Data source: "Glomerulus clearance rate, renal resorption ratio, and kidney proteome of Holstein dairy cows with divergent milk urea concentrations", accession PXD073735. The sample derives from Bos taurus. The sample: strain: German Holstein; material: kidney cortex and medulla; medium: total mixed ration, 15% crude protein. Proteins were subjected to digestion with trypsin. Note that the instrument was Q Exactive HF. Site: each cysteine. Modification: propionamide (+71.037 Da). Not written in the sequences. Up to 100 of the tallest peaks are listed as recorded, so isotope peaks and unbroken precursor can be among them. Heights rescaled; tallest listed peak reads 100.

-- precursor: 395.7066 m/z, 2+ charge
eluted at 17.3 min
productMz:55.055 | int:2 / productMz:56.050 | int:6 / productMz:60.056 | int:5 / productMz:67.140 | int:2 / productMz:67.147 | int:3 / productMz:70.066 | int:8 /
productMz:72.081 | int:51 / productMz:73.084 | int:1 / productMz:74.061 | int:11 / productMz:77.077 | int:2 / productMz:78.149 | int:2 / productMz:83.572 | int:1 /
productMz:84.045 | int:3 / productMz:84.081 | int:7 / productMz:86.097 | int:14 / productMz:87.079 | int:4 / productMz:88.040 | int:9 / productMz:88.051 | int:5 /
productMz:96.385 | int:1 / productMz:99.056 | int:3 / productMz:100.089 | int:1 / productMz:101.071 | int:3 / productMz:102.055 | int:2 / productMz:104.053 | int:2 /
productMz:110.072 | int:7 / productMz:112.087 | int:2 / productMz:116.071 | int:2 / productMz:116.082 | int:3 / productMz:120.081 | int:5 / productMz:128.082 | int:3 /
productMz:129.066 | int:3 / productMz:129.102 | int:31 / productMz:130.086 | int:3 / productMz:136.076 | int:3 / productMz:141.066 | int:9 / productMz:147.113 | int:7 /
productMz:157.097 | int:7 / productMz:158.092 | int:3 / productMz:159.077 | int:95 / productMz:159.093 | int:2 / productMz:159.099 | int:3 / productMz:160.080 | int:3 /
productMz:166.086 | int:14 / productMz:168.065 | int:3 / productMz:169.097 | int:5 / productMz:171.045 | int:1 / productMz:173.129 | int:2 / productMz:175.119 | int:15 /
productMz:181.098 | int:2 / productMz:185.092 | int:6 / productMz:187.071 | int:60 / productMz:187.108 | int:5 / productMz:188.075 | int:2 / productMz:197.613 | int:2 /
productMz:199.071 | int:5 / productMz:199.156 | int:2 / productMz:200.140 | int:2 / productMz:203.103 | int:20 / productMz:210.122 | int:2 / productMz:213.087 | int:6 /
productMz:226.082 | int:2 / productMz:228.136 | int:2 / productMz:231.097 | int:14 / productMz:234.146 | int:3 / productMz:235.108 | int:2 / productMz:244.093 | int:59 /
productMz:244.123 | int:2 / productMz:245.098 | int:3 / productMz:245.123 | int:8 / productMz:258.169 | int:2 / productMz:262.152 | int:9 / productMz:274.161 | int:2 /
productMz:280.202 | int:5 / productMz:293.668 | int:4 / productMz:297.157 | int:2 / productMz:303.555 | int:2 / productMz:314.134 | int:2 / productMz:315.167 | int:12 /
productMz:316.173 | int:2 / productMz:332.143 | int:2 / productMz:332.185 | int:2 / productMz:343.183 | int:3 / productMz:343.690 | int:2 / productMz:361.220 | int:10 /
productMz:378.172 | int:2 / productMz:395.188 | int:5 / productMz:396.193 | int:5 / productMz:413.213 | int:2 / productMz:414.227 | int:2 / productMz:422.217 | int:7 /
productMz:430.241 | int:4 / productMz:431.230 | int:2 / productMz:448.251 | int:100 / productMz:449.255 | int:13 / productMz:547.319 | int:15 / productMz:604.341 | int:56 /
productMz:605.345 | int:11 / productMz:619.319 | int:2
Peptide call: DAGVSVSR
Chance of being right: 0.99
Modified residues: none
Elemental formula: C31H55N11O13
Mass error: +0.7 ppm
Organism: Bos taurus
Observed mass: 789.399 Da
Order not shown by the fragments: D1-A2
Fragment ions:
imm. V	72.081
imm. V M+1	73.084
a1	88.040
internal AG-CO	101.071
imm. R-NH3	112.087
internal AG	129.066
internal GV-CO	129.102
internal GV	157.097
y1-NH3	158.092
a2	159.077
a2 M+1	160.080
internal VS-H2O	169.097
y1	175.119
b2	187.071
internal VS	187.108
b2 M+1	188.075
b3-H2O	226.082
internal AGV	228.136
b3	244.093
b3 M+1	245.098
y2-NH3	245.123
y2	262.152
y5^2	274.161
y6-H2O^2	293.668
internal AGVS	315.167
internal AGVS M+1	316.173
y3	361.220
y4-H2O	430.241
y4	448.251
y4 M+1	449.255
y5	547.319
y6	604.341
y6 M+1	605.345